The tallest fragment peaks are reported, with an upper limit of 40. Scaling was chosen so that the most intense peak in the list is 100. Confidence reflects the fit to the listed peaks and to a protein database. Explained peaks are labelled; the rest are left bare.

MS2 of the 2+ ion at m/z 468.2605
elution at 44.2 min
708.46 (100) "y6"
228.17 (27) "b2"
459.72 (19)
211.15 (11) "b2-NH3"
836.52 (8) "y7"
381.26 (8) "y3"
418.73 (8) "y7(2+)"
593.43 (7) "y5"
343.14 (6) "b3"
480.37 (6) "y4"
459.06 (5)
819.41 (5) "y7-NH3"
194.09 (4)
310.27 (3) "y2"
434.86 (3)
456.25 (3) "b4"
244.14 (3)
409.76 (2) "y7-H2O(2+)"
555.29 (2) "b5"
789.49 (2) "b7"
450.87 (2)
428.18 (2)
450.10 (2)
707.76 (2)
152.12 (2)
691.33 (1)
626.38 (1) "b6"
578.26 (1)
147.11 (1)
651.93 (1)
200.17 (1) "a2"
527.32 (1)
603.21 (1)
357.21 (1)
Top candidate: VQDIVAYK, probability 99%
Modified residues: none
Molecular formula: C43H70N10O13
Theoretical neutral mass: 934.5124 Da
Precursor error: -6.3 ppm
Bonds covered: 7 of 7
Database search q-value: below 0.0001
Protein: 14-3-3 domain-containing protein (AB1Y20_000121, A0AB34K6X7)
Position in protein: 79-86
Protein's organism: Prymnesium parvum
Precursor neutral mass: 934.506 Da

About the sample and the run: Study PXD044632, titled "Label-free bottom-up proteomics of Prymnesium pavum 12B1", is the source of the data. The sample is from Prymnesium parvum. Sample conditions: strain: 12B1; material: lyophilized cell pellet; extract: tryptic peptides (urea/SDS lysate). The proteins were cleaved with trypsin. Setup: Orbitrap Fusion, CID. MS2 resolution: low (0.5 m/z tolerance).